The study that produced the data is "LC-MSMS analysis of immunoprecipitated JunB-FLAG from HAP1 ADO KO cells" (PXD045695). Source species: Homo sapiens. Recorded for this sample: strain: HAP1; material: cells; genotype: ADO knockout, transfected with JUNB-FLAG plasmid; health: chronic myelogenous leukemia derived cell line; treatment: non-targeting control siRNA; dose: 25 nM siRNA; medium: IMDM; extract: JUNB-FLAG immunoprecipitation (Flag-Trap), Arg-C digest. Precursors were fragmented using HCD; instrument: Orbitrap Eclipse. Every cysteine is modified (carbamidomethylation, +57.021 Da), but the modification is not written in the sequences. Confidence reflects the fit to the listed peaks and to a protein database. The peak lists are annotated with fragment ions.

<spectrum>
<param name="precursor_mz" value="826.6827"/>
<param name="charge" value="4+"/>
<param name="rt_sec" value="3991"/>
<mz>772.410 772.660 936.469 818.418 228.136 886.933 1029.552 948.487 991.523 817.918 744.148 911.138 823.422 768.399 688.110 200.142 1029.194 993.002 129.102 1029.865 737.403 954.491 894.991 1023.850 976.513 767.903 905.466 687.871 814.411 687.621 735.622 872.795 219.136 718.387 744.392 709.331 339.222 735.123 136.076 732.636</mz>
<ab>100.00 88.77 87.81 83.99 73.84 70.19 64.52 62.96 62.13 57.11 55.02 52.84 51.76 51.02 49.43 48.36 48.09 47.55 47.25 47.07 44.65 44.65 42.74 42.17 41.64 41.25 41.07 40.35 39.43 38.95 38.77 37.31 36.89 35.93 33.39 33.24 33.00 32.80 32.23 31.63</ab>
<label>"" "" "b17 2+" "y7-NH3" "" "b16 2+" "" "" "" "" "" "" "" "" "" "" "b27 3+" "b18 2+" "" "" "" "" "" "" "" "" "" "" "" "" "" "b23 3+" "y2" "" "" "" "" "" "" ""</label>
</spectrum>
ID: DSCKTTIEAIHGLMSQVIKDKLFNQINIS
Chance of being right: 0.60
Neutral mass: 3302.702 Da